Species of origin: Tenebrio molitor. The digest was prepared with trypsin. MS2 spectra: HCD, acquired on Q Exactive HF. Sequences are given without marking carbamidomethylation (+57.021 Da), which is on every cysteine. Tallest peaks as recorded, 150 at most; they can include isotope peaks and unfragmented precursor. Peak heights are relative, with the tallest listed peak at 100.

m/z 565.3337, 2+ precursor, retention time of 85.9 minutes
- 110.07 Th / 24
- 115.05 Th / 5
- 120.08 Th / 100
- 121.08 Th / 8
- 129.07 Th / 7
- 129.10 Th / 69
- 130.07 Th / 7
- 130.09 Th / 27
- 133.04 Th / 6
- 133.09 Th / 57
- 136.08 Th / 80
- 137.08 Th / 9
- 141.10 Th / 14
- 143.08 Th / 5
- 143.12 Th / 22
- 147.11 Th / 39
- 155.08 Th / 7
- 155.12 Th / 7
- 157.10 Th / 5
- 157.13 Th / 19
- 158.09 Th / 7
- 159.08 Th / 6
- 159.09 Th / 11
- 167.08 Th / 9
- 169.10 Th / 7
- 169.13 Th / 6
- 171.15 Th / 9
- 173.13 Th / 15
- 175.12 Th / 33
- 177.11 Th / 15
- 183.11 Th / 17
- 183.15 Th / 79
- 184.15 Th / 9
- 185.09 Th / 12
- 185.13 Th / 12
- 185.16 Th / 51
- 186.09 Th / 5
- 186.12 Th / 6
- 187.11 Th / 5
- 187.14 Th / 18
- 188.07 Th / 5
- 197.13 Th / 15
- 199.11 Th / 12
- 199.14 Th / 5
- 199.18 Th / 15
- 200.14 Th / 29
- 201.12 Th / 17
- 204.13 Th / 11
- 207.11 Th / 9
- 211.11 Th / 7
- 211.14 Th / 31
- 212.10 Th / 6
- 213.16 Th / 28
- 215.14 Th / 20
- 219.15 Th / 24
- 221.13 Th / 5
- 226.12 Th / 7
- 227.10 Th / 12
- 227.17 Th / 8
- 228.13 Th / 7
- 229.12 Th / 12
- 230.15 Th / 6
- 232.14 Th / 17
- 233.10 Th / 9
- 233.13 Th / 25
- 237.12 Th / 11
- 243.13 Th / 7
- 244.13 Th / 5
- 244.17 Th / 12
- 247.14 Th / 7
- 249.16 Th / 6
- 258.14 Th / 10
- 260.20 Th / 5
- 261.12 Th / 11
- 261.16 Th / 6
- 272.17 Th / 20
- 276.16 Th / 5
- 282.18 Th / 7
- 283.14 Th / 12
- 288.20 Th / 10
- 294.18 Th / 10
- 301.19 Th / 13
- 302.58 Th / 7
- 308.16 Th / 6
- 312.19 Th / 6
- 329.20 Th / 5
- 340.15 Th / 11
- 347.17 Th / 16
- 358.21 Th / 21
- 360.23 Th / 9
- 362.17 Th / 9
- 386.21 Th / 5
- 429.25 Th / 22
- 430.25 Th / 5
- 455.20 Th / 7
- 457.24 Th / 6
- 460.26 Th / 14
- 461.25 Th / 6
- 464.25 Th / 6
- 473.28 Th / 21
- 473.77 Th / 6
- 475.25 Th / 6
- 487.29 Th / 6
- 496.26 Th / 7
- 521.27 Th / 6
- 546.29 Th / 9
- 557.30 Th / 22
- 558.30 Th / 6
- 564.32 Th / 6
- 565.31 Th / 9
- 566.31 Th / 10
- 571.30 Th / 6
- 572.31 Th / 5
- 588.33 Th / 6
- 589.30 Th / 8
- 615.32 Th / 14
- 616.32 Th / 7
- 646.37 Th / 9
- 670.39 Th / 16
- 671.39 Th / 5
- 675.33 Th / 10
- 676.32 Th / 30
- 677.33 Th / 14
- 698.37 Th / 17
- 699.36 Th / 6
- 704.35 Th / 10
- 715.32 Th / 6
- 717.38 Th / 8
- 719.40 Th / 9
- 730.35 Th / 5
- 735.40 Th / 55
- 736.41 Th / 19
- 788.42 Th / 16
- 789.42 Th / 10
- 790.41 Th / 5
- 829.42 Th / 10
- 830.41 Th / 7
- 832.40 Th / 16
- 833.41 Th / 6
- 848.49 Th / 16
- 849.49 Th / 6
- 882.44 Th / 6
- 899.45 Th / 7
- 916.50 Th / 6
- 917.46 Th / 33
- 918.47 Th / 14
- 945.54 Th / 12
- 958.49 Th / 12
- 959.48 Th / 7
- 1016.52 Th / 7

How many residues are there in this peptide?
10 residues.

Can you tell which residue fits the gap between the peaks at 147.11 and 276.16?
Measured gap 129.05 versus residue mass 129.04: a match to glutamate (E).

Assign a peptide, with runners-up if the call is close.
IAPIFQAIEK 0.99

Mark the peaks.
immonium F (120.08), immonium F iso1 (121.08), y1-18 (129.10), y1-17 (130.09), y1 (147.11), a2 (157.13), b2 (185.13), y2-18 (258.14), y2 (276.16), b3 (282.18), int(FQA) (347.17), int(PIF) (358.21), int(APIF) (429.25), int(APIF) iso1 (430.25), y8^2 (473.28), int(PIFQA) (557.30), int(PIFQA) iso1 (558.30), y5-17 (571.30), y5 (588.33), b6 (670.39), b6 iso1 (671.39), y6-18 (717.38), y6 (735.40), y6 iso1 (736.41), y7 (848.49), y7 iso1 (849.49), y8 (945.54)

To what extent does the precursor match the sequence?
Expected m/z 565.3344; deviation -1.3 ppm.

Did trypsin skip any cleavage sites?
No missed cleavages.